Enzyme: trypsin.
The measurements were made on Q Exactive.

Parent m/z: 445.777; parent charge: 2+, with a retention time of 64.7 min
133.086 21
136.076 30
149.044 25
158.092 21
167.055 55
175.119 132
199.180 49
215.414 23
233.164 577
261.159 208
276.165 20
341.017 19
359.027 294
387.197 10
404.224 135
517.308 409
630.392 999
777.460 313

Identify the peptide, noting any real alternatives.
LFLLQTR - almost certain

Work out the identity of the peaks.
175.119 y1, 276.165 y2, 404.224 y3, 517.308 y4, 630.392 y5, 777.460 y6, 261.159 b2, 158.092 y1-17, 387.197 y3-17, 233.164 a2

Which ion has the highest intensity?
The peak at m/z 630.392 is y5: the last 5 residues (LLQTR), charge 1+.

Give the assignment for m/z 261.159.
Ion b2 is the peak at m/z 261.159: the first 2 residues (LF), charge 1+.